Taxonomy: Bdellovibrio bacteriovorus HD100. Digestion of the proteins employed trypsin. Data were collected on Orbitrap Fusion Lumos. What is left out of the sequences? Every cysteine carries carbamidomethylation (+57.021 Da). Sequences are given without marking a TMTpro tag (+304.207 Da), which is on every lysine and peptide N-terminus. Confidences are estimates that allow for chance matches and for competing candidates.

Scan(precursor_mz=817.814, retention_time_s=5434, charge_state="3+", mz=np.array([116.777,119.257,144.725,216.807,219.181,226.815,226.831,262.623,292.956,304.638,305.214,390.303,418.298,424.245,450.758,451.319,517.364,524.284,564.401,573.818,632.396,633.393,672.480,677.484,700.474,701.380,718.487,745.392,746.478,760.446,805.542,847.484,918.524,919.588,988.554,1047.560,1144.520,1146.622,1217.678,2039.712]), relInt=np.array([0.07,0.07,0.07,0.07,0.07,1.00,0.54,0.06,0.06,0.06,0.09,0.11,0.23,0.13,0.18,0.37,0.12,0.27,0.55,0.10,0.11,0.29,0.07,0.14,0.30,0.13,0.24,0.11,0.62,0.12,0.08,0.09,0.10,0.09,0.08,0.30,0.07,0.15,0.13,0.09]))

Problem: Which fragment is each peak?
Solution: y1 +K (451.319) | y2 +L (564.401) | y3 +I (677.484) | y4 +Q (805.542) | y5 +N (919.588) | b2 +VI (517.364) | b4 +NE (760.446) | b5 +S (847.484) | b6 +A (918.524) | b7 +E (1047.560) | b8 +V (1146.622) | b9 +A (1217.678) | intact tag (305.214)

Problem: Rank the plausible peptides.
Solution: VINESAEVATTLNQILK 98%

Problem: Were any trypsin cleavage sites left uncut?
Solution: No missed cleavages.

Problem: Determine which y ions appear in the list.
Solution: y1, y2, y3, y4 and y5.